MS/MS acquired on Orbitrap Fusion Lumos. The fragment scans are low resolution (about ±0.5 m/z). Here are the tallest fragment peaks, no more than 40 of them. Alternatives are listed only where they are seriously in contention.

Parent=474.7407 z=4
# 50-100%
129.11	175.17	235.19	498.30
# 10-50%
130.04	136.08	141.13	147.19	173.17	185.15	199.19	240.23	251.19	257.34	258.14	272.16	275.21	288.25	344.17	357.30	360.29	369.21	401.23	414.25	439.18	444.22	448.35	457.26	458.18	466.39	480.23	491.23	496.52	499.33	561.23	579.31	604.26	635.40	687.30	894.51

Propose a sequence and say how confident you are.
LHYM(+15.99)QESPGTTHPLLR
P(correct): 99%
Runners-up: none

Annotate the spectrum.
Y immonium: 136.08
y1: 175.17
b2: 251.19
y2: 288.25
y3: 401.23
b3: 414.25
y9(2+): 496.52
y4: 498.30
y4+i: 499.33
b4: 561.23
y11(2+): 604.26
y5: 635.40
y8: 894.51

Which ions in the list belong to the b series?
b2, b3 and b4.

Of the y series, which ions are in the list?
y1, y2, y3, y4, y5, y8, y9 and y11.

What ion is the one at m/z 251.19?
m/z 251.19 is assigned as b2, that is, the first 2 residues (LH), charge 1+.

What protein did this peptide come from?
Guanine nucleotide exchange protein SMCR8 (Smcr8, Q3UMB5), residues 909 to 924.